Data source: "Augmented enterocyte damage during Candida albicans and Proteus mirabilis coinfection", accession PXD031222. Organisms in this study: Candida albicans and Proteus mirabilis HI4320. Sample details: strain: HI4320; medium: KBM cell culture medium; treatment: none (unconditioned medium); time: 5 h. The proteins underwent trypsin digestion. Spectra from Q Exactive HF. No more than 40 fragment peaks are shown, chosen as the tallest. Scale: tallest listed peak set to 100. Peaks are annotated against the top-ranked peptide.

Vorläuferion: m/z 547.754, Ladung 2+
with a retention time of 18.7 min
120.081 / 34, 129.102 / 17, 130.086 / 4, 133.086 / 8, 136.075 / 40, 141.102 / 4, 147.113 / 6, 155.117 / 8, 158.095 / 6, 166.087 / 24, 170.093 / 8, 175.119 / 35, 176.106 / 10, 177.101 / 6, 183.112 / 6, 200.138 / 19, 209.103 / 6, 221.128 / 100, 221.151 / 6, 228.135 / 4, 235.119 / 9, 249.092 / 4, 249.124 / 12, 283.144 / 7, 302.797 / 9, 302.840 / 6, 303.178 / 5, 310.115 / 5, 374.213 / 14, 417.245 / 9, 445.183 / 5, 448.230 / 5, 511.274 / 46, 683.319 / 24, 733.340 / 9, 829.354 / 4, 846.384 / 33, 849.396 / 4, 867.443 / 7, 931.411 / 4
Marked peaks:
  175.119 y1
  303.178 y2
  374.213 y3
  511.274 y4
  683.319 y6
  846.384 y7
  249.124 b2
  158.095 y1-NH3
  829.354 y7-NH3
  221.128 a2
  209.103 internal HA
  310.115 internal GDH
  120.081 imm F
  136.075 imm Y
Likeliest peptide: TFYGDHAQR (prob. 0.99)
Mods: none | Intensity explained: 64% | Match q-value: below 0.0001 | Taxon: Proteus mirabilis | Observed mass: 1093.493 Da | Order taken from the database: T1-F2, G4-D5